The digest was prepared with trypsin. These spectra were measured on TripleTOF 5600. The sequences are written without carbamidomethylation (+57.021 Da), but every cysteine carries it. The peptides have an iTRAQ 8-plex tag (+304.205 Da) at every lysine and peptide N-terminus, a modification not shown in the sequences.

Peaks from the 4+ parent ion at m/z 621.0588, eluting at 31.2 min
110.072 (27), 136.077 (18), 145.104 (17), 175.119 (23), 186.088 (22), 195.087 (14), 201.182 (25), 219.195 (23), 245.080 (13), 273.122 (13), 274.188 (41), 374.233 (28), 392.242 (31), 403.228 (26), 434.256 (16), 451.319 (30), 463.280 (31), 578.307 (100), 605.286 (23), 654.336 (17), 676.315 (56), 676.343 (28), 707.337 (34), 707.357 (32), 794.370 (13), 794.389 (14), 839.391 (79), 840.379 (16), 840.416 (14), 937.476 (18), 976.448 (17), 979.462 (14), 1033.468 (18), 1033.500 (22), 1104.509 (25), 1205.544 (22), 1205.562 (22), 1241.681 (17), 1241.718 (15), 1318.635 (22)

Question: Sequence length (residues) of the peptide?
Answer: Residues: 21.

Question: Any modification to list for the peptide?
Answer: No, there is none to report.

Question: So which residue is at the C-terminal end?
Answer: That is arginine (R).

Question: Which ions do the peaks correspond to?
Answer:
  175.119 y1
  274.188 y2
  403.228 y3
  605.286 y5
  676.315 y6
  839.391 y7
  976.448 y8
  1033.468 y9
  1104.509 y10
  1205.562 y11
  1318.635 y12
  392.242 b1
  463.280 b2
  578.307 b3
  707.357 b4
  794.389 b5
  979.462 b7
  186.088 internal GQ
  195.087 internal GH
  110.072 immonium H
  136.077 immonium Y

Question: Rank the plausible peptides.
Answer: SADESGQALLTAGHYASDEVR, 0.99